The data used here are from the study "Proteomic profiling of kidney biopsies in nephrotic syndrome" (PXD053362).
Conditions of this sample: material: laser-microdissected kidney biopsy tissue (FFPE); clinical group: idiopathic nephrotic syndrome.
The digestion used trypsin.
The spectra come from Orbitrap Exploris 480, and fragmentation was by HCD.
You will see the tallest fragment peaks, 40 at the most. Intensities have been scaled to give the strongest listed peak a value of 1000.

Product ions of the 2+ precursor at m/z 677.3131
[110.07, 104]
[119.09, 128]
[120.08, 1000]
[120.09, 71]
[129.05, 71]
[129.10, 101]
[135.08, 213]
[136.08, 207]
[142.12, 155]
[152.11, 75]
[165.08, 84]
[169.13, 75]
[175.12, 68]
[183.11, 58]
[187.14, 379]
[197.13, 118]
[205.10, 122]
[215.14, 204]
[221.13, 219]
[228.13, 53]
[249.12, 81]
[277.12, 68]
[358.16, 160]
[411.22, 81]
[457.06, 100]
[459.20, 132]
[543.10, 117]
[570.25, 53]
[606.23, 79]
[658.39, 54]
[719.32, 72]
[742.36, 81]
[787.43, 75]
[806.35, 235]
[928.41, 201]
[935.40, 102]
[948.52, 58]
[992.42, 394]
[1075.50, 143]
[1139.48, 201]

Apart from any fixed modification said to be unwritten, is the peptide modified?
Yes, the following: oxidation on M8.

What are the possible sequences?
LTFGESLM(+15.99)THAM
How sure: 99%

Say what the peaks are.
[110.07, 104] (H immonium)
[119.09, 128] (unassigned)
[120.08, 1000] (F immonium)
[120.09, 71] (unassigned)
[129.05, 71] (unassigned)
[129.10, 101] (unassigned)
[135.08, 213] (unassigned)
[136.08, 207] (unassigned)
[142.12, 155] (unassigned)
[152.11, 75] (unassigned)
[165.08, 84] (unassigned)
[169.13, 75] (unassigned)
[175.12, 68] (unassigned)
[183.11, 58] (unassigned)
[187.14, 379] (a2)
[197.13, 118] (b2-H2O)
[205.10, 122] (int. FG)
[215.14, 204] (b2)
[221.13, 219] (int. TF-CO)
[228.13, 53] (unassigned)
[249.12, 81] (int. TF)
[277.12, 68] (unassigned)
[358.16, 160] (y3)
[411.22, 81] (unassigned)
[457.06, 100] (unassigned)
[459.20, 132] (y4)
[543.10, 117] (unassigned)
[570.25, 53] (y10++)
[606.23, 79] (y5)
[658.39, 54] (unassigned)
[719.32, 72] (y6)
[742.36, 81] (y7-CH4SO)
[787.43, 75] (unassigned)
[806.35, 235] (y7)
[928.41, 201] (unassigned)
[935.40, 102] (y8)
[948.52, 58] (unassigned)
[992.42, 394] (y9)
[1075.50, 143] (y10-CH4SO)
[1139.48, 201] (y10)

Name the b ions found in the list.
b2.

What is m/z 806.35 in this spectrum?
Ion: y7. m/z: 806.35. Corresponds to the last 7 residues (SLMTHAM), charge 1+.

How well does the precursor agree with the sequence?
With a calculated m/z of 677.3125, the error comes to +0.9 ppm.